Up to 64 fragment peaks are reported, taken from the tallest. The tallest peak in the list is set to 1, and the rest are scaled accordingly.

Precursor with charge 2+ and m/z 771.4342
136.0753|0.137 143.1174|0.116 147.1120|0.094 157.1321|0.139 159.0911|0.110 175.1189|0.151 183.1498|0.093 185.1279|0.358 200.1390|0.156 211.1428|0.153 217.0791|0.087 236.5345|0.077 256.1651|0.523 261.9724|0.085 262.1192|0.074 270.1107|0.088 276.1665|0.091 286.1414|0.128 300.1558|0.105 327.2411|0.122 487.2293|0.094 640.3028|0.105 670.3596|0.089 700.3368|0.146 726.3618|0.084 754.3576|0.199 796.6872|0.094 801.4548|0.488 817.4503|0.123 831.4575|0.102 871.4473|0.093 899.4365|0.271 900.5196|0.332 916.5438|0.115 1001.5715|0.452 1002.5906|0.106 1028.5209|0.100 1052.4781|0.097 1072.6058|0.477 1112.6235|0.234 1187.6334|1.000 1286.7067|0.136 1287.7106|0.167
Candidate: LAAVDATVNKALAER (high)
Modified residues: none | Mass error: -2.2 ppm | Explained intensity: 56% | Backbone bonds with an ion: 8 of 14 | From protein: Protein disulfide-isomerase A5 (PDIA5, Q14554) | Location: 332-346
Peak labels:
175.12  y1
801.45  y7
900.52  y8
1001.57  y9
1072.61  y10
1187.63  y11
1286.71  y12
185.13  b2
256.17  b3
157.13  a2
200.14  int KA
286.14  int AVD
1287.71  y12+i

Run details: The biological material was derived from Homo sapiens. Sample conditions: material: retinal pigment epithelium, organelle-enriched fraction; clinical group: early AMD (Minnesota Grading System stage 2). Protease for the digest: trypsin. Mass spectrometer used: Orbitrap Fusion Lumos.